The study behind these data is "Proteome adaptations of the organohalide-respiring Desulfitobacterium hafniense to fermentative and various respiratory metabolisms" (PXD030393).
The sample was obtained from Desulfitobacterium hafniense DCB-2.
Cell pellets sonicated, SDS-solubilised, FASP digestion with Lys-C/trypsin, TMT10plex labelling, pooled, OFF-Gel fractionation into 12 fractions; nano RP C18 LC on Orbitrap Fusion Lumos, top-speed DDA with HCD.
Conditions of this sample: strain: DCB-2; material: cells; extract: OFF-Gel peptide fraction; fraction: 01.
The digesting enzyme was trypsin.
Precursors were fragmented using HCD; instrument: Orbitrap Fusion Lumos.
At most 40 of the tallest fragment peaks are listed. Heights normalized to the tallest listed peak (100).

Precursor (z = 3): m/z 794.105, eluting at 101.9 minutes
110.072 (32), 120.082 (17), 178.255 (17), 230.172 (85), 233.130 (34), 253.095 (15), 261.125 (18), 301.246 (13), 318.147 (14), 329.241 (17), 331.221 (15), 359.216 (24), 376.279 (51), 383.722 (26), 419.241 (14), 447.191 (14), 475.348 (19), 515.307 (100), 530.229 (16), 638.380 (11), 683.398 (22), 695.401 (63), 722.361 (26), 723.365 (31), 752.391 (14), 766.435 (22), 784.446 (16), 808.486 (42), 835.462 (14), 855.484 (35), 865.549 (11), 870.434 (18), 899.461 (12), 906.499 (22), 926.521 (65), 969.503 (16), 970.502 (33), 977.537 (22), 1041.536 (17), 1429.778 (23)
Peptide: [TMT6plex]-VADPATAAPYGETVLGM[Dioxidation]VK[TMT6plex] [high, 90%]
Theoretical neutral mass: 2379.2761 Da
Matched intensity: 60%
Bond coverage: 11 of 18
Organism: Desulfitobacterium hafniense
Measured neutral mass: 2379.293 Da
Matched peaks: {"376.28": "y1", "475.35": "y2", "638.38": "y3", "695.40": "y4", "808.49": "y5", "329.24": "b1", "515.31": "b3", "683.40": "b5", "784.45": "b6", "855.48": "b7", "926.52": "b8", "766.44": "b6-H2O", "301.25": "a1", "233.13": "internal PY-CO", "261.13": "internal PY", "318.15": "internal PYG", "447.19": "internal PYGE", "230.17": "tag ion"}